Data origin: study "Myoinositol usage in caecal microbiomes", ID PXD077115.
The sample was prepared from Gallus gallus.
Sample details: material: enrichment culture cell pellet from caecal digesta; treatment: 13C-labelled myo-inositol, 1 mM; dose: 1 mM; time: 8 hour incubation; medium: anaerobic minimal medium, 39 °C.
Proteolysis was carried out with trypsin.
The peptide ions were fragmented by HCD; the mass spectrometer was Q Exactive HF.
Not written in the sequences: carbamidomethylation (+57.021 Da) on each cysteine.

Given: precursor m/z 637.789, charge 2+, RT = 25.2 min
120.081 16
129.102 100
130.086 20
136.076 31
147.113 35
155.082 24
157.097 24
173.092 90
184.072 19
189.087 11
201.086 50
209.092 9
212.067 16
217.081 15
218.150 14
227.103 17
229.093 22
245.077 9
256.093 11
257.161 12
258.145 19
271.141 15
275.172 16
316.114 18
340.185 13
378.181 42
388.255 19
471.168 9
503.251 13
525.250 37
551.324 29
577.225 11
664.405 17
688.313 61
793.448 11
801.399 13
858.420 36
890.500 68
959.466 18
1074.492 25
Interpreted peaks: {"y1": 147.113, "y2": 218.150, "y3": 378.181, "y4": 525.250, "y5": 688.313, "y6": 801.399, "y7": 858.420, "y8": 959.466, "y9": 1074.492, "b2": 201.086, "b3": 316.114, "y1-H2O": 129.102, "y1-NH3": 130.086, "a2": 173.092, "internal DT-CO": 189.087, "internal DT": 217.081, "internal ED": 245.077, "internal YFC": 471.168, "immonium F": 120.081, "immonium Y": 136.076}
Proposed peptide: AEDTGIYFCAK (confident)
Chemical formula: C56H83N13O19S | Calculated monoisotopic mass: 1273.5649 Da | Explained intensity: 63% | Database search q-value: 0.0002 | Stretches of unproven order: A1-E2
Looks chimeric with: GVNNPEIYLQK (2+, m/z 637.84): b2 157.097, b3 271.141, y2 275.172, y3 388.255, y4 551.324, y5 664.405, y6 793.448, y7 890.500